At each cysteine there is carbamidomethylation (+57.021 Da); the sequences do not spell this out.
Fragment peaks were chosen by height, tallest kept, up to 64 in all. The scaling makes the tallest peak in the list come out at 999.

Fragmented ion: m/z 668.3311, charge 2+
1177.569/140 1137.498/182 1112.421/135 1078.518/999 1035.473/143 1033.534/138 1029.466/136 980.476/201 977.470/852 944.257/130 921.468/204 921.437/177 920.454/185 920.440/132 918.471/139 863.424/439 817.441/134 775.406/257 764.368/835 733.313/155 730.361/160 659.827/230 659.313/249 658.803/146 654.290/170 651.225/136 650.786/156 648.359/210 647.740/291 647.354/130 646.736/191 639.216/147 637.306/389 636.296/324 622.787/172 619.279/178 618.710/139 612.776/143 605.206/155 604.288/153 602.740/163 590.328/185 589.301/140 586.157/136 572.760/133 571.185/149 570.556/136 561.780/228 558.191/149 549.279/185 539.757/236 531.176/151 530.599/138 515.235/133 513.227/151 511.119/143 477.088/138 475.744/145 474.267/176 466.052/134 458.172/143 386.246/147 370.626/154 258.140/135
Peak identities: 549.279 [y5+] | 636.296 [y6+] | 764.368 [y7+] | 863.424 [y8+] | 920.454 [y9+] | 977.470 [y10+] | 1078.518 [y11+] | 539.757 [y11++] | 1177.569 [y12+] | 589.301 [y12++] | 258.140 [b3+] | 619.279 [y6-NH3+] | 659.313 [precursor-H2O++] | 659.827 [precursor-NH3++]
Best hit: SAVTGGVQSVMGSR (99%)
Modifications: none; Error: -10.2 ppm; Share of listed intensity explained: 39%; Order not shown by the fragments: S1-A2, V10-R14

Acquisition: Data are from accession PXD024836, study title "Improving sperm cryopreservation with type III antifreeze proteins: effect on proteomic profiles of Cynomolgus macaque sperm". Conditions of this sample: organism: Macaca fascicularis; material: sperm. The enzyme used for digestion was trypsin. MS/MS acquired on timsTOF Pro.